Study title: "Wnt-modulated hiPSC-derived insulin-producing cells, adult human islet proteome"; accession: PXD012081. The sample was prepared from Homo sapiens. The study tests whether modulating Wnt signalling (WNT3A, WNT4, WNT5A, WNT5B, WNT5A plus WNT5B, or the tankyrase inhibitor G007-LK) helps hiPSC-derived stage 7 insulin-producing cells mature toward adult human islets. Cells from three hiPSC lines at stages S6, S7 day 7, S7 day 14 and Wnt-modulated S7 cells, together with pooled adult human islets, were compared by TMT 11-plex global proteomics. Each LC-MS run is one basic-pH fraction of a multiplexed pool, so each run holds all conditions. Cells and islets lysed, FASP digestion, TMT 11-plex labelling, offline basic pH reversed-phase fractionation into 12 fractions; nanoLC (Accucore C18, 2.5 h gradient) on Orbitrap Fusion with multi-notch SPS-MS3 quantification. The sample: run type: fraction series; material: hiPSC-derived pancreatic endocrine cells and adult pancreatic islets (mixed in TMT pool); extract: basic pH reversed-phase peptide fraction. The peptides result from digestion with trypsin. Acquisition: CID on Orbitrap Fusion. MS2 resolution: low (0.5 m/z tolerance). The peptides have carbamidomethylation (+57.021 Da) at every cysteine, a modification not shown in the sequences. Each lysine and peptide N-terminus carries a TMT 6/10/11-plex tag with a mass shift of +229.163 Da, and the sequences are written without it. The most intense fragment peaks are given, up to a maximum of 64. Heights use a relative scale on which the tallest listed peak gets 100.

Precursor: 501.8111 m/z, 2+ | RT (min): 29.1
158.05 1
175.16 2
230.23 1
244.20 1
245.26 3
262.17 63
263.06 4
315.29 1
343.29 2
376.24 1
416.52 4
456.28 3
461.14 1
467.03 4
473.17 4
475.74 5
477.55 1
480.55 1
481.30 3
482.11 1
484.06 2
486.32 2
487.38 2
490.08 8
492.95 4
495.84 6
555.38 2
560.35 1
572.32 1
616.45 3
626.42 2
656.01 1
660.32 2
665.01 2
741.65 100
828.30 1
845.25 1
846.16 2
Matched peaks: y1 (175.16), y2 (262.17), y6 (660.32), b1 (343.29), b2 (456.28), b3 (555.38), b4 (626.42), b5 (741.65), y2-NH3 (245.26), prec-H2O++ (492.95)
Top hit: IIVADSR [99%]
Modifications: only the fixed ones; Elemental formula: C41[13C]4H80N11[15N]O13; Monoisotopic mass: 1001.6072 Da; Cleavages seen: 6 of 6; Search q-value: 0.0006; Protein match: E3 ubiquitin-protein ligase TRIM71 (TRIM71, Q2Q1W2); Protein positions: 808-814; Species: Homo sapiens; Precursor neutral mass: 1001.608 Da